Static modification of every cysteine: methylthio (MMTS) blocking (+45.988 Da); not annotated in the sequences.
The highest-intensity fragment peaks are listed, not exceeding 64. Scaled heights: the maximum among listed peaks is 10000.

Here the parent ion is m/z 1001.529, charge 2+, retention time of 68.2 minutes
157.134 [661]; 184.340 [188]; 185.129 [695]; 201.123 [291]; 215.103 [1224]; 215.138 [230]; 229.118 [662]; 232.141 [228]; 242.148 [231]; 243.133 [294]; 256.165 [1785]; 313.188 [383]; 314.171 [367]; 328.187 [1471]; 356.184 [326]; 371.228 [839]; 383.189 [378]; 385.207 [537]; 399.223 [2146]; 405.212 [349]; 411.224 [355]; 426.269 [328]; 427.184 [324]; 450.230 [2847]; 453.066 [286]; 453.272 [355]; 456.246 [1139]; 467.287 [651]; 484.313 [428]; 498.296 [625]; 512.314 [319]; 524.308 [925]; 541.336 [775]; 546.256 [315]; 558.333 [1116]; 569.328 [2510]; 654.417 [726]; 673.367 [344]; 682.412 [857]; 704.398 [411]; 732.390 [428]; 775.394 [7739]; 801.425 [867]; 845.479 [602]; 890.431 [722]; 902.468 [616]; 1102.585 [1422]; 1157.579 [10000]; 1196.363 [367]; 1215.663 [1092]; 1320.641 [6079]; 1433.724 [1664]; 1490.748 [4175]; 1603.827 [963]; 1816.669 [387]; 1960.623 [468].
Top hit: AIAE[+14.0157]LGIYPAVDPLDSTSR (highly likely)
PTMs: methylation on E4 | Explained intensity: 75% | Backbone bonds with an ion: 9 of 18 | Organism: Diaphorina citri | Neutral mass: 2001.043 Da
Peak identities:
157.134 [661] = a(2); 184.340 [188] = none; 185.129 [695] = b(2); 201.123 [291] = LD-CO internal; 215.103 [1224] = AE[+14.0157] internal; 215.138 [230] = none; 229.118 [662] = LD internal; 232.141 [228] = none; 242.148 [231] = none; 243.133 [294] = none; 256.165 [1785] = b(3); 313.188 [383] = none; 314.171 [367] = E[+14.0157]LG internal; 328.187 [1471] = IAE[+14.0157] internal; 356.184 [326] = none; 371.228 [839] = a(4); 383.189 [378] = none; 385.207 [537] = AE[+14.0157]LG internal; 399.223 [2146] = b(4); 405.212 [349] = none; 411.224 [355] = none; 426.269 [328] = none; 427.184 [324] = none; 450.230 [2847] = y(4); 453.066 [286] = none; 453.272 [355] = none; 456.246 [1139] = none; 467.287 [651] = none; 484.313 [428] = none; 498.296 [625] = none; 512.314 [319] = none; 524.308 [925] = none; 541.336 [775] = a(6); 546.256 [315] = none; 558.333 [1116] = none; 569.328 [2510] = b(6); 654.417 [726] = a(7); 673.367 [344] = none; 682.412 [857] = b(7); 704.398 [411] = none; 732.390 [428] = none; 775.394 [7739] = y(7); 801.425 [867] = none; 845.479 [602] = b(8); 890.431 [722] = none; 902.468 [616] = none; 1102.585 [1422] = none; 1157.579 [10000] = y(11); 1196.363 [367] = none; 1215.663 [1092] = none; 1320.641 [6079] = y(12); 1433.724 [1664] = y(13); 1490.748 [4175] = y(14); 1603.827 [963] = y(15); 1816.669 [387] = none; 1960.623 [468] = none.

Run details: The biological source of the sample is Diaphorina citri. Proteolysis was carried out with trypsin. Note that the instrument was Q Exactive.